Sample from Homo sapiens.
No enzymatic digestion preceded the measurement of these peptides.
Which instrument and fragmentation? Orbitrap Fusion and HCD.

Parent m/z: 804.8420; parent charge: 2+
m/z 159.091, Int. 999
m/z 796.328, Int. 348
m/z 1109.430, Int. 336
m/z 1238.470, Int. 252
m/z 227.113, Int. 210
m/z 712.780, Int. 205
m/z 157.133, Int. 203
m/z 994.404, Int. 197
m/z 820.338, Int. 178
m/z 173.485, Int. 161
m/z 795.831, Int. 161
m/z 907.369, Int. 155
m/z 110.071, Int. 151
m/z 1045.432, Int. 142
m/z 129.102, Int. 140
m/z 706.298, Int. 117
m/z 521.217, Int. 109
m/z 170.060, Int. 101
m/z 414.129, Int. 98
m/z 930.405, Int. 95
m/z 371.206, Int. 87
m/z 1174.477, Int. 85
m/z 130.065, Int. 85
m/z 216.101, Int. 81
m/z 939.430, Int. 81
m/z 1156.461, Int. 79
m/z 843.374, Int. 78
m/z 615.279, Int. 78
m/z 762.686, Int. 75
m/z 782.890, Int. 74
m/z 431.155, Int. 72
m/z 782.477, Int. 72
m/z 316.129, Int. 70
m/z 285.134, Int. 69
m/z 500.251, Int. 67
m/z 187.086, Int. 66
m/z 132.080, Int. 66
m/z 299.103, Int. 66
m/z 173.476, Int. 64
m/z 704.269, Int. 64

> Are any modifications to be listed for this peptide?
Reportable modification: yes; oxidation on M11.

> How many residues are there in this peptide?
Its length is 14 residues.

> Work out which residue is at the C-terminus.
Alanine, A.

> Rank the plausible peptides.
ALWEDSSNGQM[Oxidation]FHA
Posterior probability: 0.99

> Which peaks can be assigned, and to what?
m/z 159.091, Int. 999 imm W
m/z 796.328, Int. 348 precursor-NH3^2
m/z 1109.430, Int. 336 y10
m/z 1238.470, Int. 252 y11
m/z 227.113, Int. 210 y2
m/z 712.780, Int. 205 y12^2
m/z 157.133, Int. 203 a2
m/z 994.404, Int. 197 y9
m/z 820.338, Int. 178 y7
m/z 173.485, Int. 161 none
m/z 795.831, Int. 161 precursor-H2O^2
m/z 907.369, Int. 155 y8
m/z 110.071, Int. 151 imm H
m/z 1045.432, Int. 142 y10-CH4SO
m/z 129.102, Int. 140 none
m/z 706.298, Int. 117 y6
m/z 521.217, Int. 109 y4
m/z 170.060, Int. 101 none
m/z 414.129, Int. 98 none
m/z 930.405, Int. 95 y9-CH4SO
m/z 371.206, Int. 87 b3
m/z 1174.477, Int. 85 y11-CH4SO
m/z 130.065, Int. 85 none
m/z 216.101, Int. 81 none
m/z 939.430, Int. 81 none
m/z 1156.461, Int. 79 none
m/z 843.374, Int. 78 y8-CH4SO
m/z 615.279, Int. 78 b5
m/z 762.686, Int. 75 none
m/z 782.890, Int. 74 none
m/z 431.155, Int. 72 int WED
m/z 782.477, Int. 72 none
m/z 316.129, Int. 70 int WE
m/z 285.134, Int. 69 int FH
m/z 500.251, Int. 67 b4
m/z 187.086, Int. 66 none
m/z 132.080, Int. 66 none
m/z 299.103, Int. 66 none
m/z 173.476, Int. 64 none
m/z 704.269, Int. 64 y12-NH3^2

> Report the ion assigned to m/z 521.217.
m/z 521.217 is due to y4, that is, the last 4 residues (MFHA), charge 1+.

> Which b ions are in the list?
b3, b4 and b5.

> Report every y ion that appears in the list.
y2, y4, y6, y7, y8, y9, y10, y11 and y12.

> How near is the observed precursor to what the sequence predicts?
m/z (calc) = 804.8410; error = +1.2 ppm.